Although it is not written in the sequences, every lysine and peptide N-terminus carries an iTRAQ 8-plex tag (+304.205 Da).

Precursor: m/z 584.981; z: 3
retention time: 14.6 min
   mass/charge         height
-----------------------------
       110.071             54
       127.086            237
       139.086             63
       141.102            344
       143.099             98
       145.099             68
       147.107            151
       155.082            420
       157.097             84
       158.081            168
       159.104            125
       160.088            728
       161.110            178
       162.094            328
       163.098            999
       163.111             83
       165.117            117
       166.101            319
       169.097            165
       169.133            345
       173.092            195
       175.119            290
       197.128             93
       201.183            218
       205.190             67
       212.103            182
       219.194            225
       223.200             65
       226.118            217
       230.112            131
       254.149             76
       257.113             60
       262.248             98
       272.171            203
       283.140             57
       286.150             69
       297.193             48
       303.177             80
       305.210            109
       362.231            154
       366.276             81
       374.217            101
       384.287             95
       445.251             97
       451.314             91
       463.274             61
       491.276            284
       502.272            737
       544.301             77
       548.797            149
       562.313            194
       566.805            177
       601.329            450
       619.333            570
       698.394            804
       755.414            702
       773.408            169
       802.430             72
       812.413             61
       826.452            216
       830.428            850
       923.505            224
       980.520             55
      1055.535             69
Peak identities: y1 = 175.12, y3 = 303.18, y4 = 374.22, y5 = 445.25, y6 = 502.27, y8 = 698.39, y9 = 755.41, y10 = 826.45, y11 = 923.51, y12 = 980.52, b1 = 362.23, b2 = 491.28, b3 = 562.31, b4 = 619.33, b6 = 773.41, b7 = 830.43, b10 = 1055.54, y3-17 = 286.15, b3-18 = 544.30, b4-18 = 601.33, b7-18 = 812.41, a7 = 802.43, int(GP-28) = 127.09, int(PA-28) = 141.10, int(GP) = 155.08, int(VG) = 157.10, int(PA) = 169.10, int(PV-28) = 169.13, int(PV) = 197.13, int(GPG) = 212.10, int(AGP) = 226.12, int(GPV) = 254.15, int(AGPG) = 283.14, tag ion = 305.21
Candidate: GEAGPGGPAGPVGAAGAR [very strong]
Matched intensity: 61% | Protein match: Collagen, type I, alpha 2 (A0A3Q1EEQ2)

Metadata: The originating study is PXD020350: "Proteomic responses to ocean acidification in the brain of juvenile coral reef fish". The analysed material came from Acanthochromis polyacanthus. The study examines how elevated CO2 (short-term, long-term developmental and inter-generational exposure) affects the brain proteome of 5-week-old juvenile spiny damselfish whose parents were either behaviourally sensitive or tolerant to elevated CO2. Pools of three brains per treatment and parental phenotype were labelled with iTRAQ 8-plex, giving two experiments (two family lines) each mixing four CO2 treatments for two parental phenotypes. Experimental condition: material: whole brain; time: juvenile, 5 weeks old; extract: protein, tryptic peptides, SCX fractionated; mixed channels: control and elevated CO2 (short-term, long-term, inter-generational) for sensitive and tolerant parental phenotypes. Proteolysis was carried out with trypsin. Which instrument? Q Exactive HF.